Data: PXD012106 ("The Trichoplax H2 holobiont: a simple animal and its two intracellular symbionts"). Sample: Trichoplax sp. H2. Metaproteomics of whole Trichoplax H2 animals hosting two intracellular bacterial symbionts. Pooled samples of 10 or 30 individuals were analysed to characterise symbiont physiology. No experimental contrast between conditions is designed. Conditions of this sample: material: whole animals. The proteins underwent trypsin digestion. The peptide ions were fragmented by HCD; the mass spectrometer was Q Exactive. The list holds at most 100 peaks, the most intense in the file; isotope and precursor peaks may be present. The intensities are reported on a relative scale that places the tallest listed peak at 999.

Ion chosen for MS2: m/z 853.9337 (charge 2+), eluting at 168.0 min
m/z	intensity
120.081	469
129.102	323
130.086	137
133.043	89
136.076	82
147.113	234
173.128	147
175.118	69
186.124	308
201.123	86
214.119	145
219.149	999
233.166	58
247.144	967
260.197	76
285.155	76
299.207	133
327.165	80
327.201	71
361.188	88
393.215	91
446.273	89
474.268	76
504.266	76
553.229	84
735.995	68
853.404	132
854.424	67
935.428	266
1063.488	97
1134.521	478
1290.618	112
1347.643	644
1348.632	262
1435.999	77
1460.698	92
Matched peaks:
y1 +K: 147.113
y2 +I: 260.197
y4 +DE: 504.266
y8: 935.428
y9 +Q: 1063.488
y10 +A: 1134.521
y12 +GV: 1290.618
y13 +G: 1347.643
b2 +VF: 247.144
b5 +IGG: 474.268
y1-H2O: 129.102
y1-NH3: 130.086
a2: 219.149
a5: 446.273
internal-GGV: 214.119
internal-GGVA: 285.155
internal-IGGV: 327.201
immonium F: 120.081
Plausible peptides:
* VFIGGVAQNTSEDEIK: almost certain, 99%
Theoretical neutral mass: 1705.8523 Da | Error: +0.3 ppm | Intensity explained: 73% | Bond coverage: 10 of 15 | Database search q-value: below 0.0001 | Protein match: RRM domain-containing protein (TRIADDRAFT_54175, B3RRB5) | Location: 103-118 | Measured neutral mass: 1705.853 Da | Stretches of unproven order: V1-F2, N9-E12, D13-E14